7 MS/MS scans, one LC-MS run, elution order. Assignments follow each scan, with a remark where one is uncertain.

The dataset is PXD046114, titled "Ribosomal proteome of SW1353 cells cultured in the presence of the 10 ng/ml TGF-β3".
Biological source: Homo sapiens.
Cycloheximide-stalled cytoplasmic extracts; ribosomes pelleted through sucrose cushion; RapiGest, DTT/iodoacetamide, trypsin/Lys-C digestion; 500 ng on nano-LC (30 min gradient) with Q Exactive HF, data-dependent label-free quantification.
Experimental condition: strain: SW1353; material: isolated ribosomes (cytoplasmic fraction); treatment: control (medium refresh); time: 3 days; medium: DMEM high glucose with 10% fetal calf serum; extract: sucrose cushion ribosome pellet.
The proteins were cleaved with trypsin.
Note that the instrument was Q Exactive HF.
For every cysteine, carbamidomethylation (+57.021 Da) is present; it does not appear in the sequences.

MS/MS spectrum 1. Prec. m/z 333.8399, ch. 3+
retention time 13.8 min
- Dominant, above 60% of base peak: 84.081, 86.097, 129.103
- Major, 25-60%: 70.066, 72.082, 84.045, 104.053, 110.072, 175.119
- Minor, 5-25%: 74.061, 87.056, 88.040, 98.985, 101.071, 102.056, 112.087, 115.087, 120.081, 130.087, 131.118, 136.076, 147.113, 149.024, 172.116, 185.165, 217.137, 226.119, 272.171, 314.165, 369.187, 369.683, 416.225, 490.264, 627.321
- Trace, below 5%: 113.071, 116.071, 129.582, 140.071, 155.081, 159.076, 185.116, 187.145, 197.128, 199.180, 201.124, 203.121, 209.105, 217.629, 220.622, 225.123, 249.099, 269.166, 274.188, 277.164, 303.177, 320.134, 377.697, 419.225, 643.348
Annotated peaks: 86.097 -> imm(L/I), 129.103 -> y1-H2O, 84.081 -> imm(K-NH3), 104.053 -> imm(M), 110.072 -> imm(H), 84.045 -> imm(Q-NH3), 130.087 -> y1-NH3, 74.061 -> y1²⁺, 147.113 -> y1, 87.056 -> imm(N), 217.137 -> a2, 490.264 -> y5, 101.071 -> imm(Q), 369.683 -> y7-NH3²⁺, 314.165 -> y6²⁺, 369.187 -> y7-H2O²⁺, 627.321 -> y6, 419.225 -> y4
Peptide matches: {"MLQHAASNK": 0.55, "other": 0.45}
Observed mass: 998.498 Da

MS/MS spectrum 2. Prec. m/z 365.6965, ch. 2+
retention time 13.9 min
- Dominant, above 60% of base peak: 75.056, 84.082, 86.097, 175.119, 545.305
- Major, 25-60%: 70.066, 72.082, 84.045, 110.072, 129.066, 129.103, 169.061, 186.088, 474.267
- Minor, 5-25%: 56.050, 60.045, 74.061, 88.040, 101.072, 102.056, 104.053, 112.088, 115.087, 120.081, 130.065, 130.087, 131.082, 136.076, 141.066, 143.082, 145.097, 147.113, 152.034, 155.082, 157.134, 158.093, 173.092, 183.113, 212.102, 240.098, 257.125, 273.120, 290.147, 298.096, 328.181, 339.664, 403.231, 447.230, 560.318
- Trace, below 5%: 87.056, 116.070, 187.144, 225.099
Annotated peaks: 86.097 -> imm(L/I), 175.119 -> y1, 545.305 -> y5, 186.088 -> b2, 169.061 -> b2-NH3, 84.045 -> imm(Q-NH3), 474.267 -> y4, 403.231 -> y3, 290.147 -> y2, 158.093 -> a2, 101.072 -> imm(Q), 273.120 -> y2-NH3, 112.088 -> imm(R-NH3), 257.125 -> b3, 328.181 -> y6-H2O²⁺, 88.040 -> imm(D), 240.098 -> b3-NH3
Peptide matches: {"GQAALDR": 0.99}
Molecular formula: C29H51N11O11 | Calculated monoisotopic mass: 729.3770 Da | Intensity explained: 45% | Observed mass: 729.378 Da | Order not shown by the fragments: G1-Q2

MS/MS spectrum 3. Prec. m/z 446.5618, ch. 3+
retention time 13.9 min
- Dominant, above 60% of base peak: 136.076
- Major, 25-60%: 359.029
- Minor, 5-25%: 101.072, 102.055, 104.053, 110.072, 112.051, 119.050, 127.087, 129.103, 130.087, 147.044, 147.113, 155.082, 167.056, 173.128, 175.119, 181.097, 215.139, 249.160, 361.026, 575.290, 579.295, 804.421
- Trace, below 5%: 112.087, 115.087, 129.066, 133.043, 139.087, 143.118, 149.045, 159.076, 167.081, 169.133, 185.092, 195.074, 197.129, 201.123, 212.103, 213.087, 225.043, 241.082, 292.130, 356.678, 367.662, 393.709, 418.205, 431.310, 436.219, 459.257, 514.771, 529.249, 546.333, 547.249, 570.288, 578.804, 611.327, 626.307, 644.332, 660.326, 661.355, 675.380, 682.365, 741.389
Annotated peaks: 136.076 -> imm(Y), 129.103 -> y1-H2O, 147.113 -> y1, 102.055 -> imm(E), 130.087 -> y1-NH3, 579.295 -> y9-NH3²⁺, 804.421 -> y6, 101.072 -> imm(Q), 578.804 -> y9-H2O²⁺, 514.771 -> y8-H2O²⁺, 675.380 -> y5, 393.709 -> y6-H2O²⁺, 112.087 -> imm(R-NH3), 292.130 -> b2, 431.310 -> y3, 546.333 -> y4, 459.257 -> y7²⁺
Peptide matches: {"YQEIEEDRKK": 0.99}
Molecular formula: C57H92N16O21 | Calculated monoisotopic mass: 1336.6623 Da | Intensity explained: 43% | Observed mass: 1336.664 Da | Order not shown by the fragments: Y1-Q2, R8-K9

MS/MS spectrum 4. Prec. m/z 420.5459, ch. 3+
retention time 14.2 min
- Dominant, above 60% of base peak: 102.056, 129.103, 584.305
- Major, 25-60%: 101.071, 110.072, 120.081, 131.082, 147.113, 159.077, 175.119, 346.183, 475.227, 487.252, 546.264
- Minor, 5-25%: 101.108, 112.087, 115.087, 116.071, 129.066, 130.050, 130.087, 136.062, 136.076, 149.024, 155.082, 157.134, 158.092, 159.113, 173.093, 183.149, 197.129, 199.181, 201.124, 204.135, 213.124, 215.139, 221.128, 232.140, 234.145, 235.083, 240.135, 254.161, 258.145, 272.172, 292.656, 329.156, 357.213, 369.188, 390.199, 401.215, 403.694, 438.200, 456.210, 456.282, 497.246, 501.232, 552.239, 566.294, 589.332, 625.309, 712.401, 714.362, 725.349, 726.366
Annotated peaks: 102.056 -> imm(E), 175.119 -> y1, 475.227 -> y4, 346.183 -> y3, 546.264 -> y5, 258.145 -> b2, 357.213 -> b3, 158.092 -> y1-NH3, 456.282 -> b4, 232.140 -> y2, 240.135 -> b2-H2O, 112.087 -> imm(R-NH3), 329.156 -> y3-NH3, 101.108 -> a1, 714.362 -> b6
Peptide matches: {"KEVVEEAENGR": 0.99}
Molecular formula: C51H86N16O21 | Calculated monoisotopic mass: 1258.6153 Da | Intensity explained: 29% | Observed mass: 1258.616 Da | Order not shown by the fragments: K1-E2
Likely co-fragmented peptide: RPDQQLQGEGK [z=3] - 147.113 -> y1, 204.135 -> y2, 254.161 -> b2, 369.188 -> b3, 390.199 -> y4, 497.246 -> b4, 625.309 -> b5

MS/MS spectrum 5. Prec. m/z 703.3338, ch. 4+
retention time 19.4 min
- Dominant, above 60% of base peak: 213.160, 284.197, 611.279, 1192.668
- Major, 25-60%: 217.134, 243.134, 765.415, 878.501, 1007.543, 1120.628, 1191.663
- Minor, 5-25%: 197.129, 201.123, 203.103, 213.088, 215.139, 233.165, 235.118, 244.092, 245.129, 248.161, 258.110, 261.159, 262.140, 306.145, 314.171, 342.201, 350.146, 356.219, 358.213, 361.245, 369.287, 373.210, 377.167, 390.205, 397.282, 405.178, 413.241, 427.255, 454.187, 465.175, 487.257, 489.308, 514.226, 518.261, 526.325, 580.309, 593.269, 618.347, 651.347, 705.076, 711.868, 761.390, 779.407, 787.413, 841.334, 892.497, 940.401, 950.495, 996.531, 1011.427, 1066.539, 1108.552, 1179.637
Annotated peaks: 611.279 -> y5, 841.334 -> y7, 940.401 -> y8, 593.269 -> y5-H2O, 203.103 -> a2, 514.226 -> y4, 213.088 -> b2-H2O, 306.145 -> y5²⁺, 377.167 -> y3, 262.140 -> y2
Peptide matches: {"ETPFLEVITHELQDFAVDDPHDDK": 0.90}
Molecular formula: C125H184N30O44 | Calculated monoisotopic mass: 2809.3083 Da | Intensity explained: 14% | Observed mass: 2809.306 Da | Order not shown by the fragments: E1-A16, D23-K24
Likely co-fragmented peptide: VLALELFEQITK [z=2] - 213.160 -> b2, 248.161 -> y2, 284.197 -> b3, 361.245 -> y3, 397.282 -> b4, 526.325 -> b5, 618.347 -> y5, 765.415 -> y6, 878.501 -> y7, 1007.543 -> y8, 1120.628 -> y9, 1191.663 -> y10

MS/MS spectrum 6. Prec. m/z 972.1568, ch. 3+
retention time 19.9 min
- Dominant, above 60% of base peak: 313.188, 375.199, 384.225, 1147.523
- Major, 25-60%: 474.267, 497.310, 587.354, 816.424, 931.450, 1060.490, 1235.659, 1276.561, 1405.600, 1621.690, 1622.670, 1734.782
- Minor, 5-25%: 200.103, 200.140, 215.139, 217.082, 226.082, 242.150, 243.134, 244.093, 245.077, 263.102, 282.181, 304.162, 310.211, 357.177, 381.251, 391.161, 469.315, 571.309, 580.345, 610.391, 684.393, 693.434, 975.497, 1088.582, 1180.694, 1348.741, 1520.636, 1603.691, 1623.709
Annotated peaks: 375.199 -> y3, 384.225 -> b4, 1147.523 -> y10, 313.188 -> b3, 497.310 -> b5, 587.354 -> y5, 931.450 -> y8, 1621.690 -> y14, 816.424 -> y7, 1060.490 -> y9, 474.267 -> y4, 1276.561 -> y11, 1734.782 -> y15, 1405.600 -> y12, 1520.636 -> y13, 244.093 -> internal-EN, 304.162 -> y2, 357.177 -> internal-LEN, 610.391 -> b6, 245.077 -> internal-DE, 693.434 -> b7-H2O, 217.082 -> internal-TD, 200.103 -> internal-QA, 1180.694 -> b11, 1603.691 -> y14-H2O, 242.150 -> internal-LQ, 215.139 -> internal-IT, 226.082 -> internal-EN-H2O, 469.315 -> a5, 243.134 -> internal-LE
Peptide matches: {"ALQAIITLENILTDEESEDNDLVAER": 0.99}
Molecular formula: C123H204N32O49 | Calculated monoisotopic mass: 2913.4455 Da | Intensity explained: 82% | Observed mass: 2913.449 Da | Order not shown by the fragments: A1-Q3, T7-I11, N20-D21, E25-R26

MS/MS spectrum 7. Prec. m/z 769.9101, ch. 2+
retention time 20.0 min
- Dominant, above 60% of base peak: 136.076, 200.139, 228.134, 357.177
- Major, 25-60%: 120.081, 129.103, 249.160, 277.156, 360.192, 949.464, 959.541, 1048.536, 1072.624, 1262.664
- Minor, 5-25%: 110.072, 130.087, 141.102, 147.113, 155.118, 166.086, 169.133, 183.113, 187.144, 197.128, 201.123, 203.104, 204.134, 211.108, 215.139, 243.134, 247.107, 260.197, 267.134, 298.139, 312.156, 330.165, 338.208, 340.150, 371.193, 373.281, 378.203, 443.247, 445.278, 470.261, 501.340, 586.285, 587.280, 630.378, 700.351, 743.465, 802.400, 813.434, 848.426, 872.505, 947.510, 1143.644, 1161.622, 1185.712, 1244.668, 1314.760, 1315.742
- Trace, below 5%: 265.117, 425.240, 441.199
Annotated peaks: 136.076 -> imm(Y), 357.177 -> internal-LNE, 249.160 -> a2, 120.081 -> imm(F), 129.103 -> y1-H2O, 277.156 -> b2, 1262.664 -> y11, 130.087 -> y1-NH3, 147.113 -> y1, 501.340 -> y5, 743.465 -> y7, 872.505 -> y8, 204.134 -> y2
Peptide matches: {"YLNEFEELAILGK": 0.99}
Molecular formula: C72H111N15O22 | Calculated monoisotopic mass: 1537.8028 Da | Intensity explained: 29% | Observed mass: 1537.806 Da | Order not shown by the fragments: Y1-L2, N3-F5, E7-L8, A9-L11